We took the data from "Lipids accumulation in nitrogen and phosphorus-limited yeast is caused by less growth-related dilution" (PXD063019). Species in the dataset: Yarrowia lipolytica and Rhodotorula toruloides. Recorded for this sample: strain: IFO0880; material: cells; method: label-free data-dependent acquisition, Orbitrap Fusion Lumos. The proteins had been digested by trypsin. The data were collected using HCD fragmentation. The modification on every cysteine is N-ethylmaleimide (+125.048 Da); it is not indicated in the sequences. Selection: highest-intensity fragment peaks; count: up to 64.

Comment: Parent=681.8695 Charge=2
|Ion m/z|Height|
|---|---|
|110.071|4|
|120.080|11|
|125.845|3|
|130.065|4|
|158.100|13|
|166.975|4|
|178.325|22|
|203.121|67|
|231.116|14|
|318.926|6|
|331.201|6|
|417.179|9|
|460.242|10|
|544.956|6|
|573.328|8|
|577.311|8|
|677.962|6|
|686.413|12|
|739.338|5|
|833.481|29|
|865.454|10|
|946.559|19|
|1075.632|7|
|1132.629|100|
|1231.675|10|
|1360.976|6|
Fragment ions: 331.20: y3 +SPK; 460.24: y4 +E; 573.33: y5 +I; 686.41: y6 +L; 833.48: y7 +F; 946.56: y8 +L; 1132.63: y10 +GE; 1231.68: y11 +V; 231.12: b2 +MV; 417.18: b4 +GE; 203.12: a2; 120.08: imm. F
Likeliest peptide: MVGELFLIESPK
How sure: very strong
Mods: none
Chemical formula: C63H103N13O18S
Monoisotopic mass: 1361.7265 Da
Precursor error: -1.5 ppm
Cleavages seen: 8 of 11
Order not shown by the fragments: G3-E4, S10-K12